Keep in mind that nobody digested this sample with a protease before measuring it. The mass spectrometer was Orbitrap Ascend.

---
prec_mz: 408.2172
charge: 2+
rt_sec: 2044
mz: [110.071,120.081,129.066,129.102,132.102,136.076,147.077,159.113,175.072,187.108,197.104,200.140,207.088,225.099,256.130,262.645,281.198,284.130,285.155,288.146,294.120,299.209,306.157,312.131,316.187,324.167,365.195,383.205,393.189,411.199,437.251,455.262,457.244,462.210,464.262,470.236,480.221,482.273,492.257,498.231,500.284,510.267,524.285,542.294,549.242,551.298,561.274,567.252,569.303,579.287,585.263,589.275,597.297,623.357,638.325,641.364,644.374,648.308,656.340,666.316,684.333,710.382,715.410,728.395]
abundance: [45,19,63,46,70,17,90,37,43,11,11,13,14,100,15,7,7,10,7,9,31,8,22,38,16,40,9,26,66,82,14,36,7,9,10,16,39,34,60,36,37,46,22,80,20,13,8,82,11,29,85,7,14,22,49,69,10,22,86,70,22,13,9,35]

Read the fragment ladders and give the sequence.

The neutral mass calculated from the precursor m/z 408.2172 and charge 2+ is 814.420 Da.

Reading the y ions from the C-terminus, with water plus a proton (19.018) as the start:
y1 132.102: +113.084 = L/I
y(n) 455.262: +323.160 = a stretch that the mass alone does not identify
y(n) 542.294: +87.032 = S
y(n) 641.364: +99.070 = V
y(n) 728.395: +87.031 = S
Gap between the last y ion and the whole peptide (MH+): 87.03 = S

The b ladder begins at 1.007 (a proton) and is read from the N-terminus:
b2 175.072: +174.065 = a gap that fits A + C, or S + S (order open)
b(n) 498.231: +323.159 = a stretch that the mass alone does not identify
b(n) 585.263: +87.032 = S
b(n) 684.333: +99.070 = V
Step from the final b ion to the whole peptide (MH+ - H2O): 113.08 = L/I

Joining the ladders at b 498.231 and y 455.262: 137.06 = H

The match is SSVSHSVL (calculated mass 814.418 Da). Telling L from I takes more than these masses.

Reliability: 99%
Fragment matches:
ion	m/z
imm. H	110.071
y1	132.102
a2	147.077
int SV-28	159.113
b2	175.072
int SV	187.108
int SH-28	197.104
int SH-18	207.088
int SH	225.099
b3-18	256.130
y5-18^2	262.645
b6-18^2	284.130
int SHS-18	294.120
int VSH-18	306.157
int SHS	312.131
int VSH	324.167
int SVSH	411.199
y4-18	437.251
y4	455.262
a5	470.236
b5-18	480.221
b5	498.231
y5-18	524.285
y5	542.294
b6-18	567.252
b6	585.263
y6-18	623.357
y6	641.364
a7	656.340
b7-18	666.316
b7	684.333
y7-18	710.382
y7	728.395